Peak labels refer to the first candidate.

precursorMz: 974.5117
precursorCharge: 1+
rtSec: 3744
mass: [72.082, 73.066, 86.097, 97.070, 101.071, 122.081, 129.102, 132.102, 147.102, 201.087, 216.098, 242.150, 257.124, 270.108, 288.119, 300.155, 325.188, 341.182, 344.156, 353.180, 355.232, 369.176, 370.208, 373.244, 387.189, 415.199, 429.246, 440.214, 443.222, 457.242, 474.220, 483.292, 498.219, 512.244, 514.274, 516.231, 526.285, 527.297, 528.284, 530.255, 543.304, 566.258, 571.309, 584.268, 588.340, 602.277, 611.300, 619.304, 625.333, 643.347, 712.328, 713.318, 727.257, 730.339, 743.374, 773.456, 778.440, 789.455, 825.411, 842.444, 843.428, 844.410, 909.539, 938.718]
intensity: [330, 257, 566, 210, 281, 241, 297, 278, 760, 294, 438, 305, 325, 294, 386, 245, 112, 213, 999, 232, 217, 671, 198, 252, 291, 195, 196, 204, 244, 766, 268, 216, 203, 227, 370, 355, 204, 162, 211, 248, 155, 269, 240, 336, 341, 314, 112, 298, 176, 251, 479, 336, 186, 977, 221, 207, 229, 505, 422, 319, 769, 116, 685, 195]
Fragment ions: 344.156: int(SQQ), 730.339: b7, 843.428: b8, 457.242: int(SQQI), 369.176: b4-H2O, 86.097: immonium L/I, 712.328: b7-H2O, 825.411: b8-H2O, 288.119: b3, 588.340: y5, 713.318: b7-NH3, 584.268: b6-H2O, 72.082: immonium V, 602.277: b6, 201.087: b2, 387.189: b4, 101.071: immonium Q, 132.102: y1, 474.220: b5, 373.244: y3, 443.222: int(VSQQ), 571.309: y5-NH3, 355.232: y3-H2O, 483.292: y4-H2O, 370.208: int(QQI)
Peptide candidates:
1) AESVSQQIL (confident, 98%)
Formula: C41H71N11O16 | Mass error: -3.7 ppm | Bonds covered: 7 of 8 | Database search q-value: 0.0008 | Protein match: Active regulator of SIRT1 (RPS19BP1, Q86WX3)

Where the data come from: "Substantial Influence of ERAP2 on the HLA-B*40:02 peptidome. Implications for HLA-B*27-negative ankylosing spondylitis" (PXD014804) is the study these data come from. The biological material was derived from Homo sapiens. Conditions of this sample: strain: HMy2.C1R transfected with HLA-B*40:02; material: B lymphoblastoid cells; extract: HLA class I-bound peptides (W6/32 immunoaffinity, acid elution). Protease digestion: not performed. Fragmentation: HCD; instrument: Q Exactive.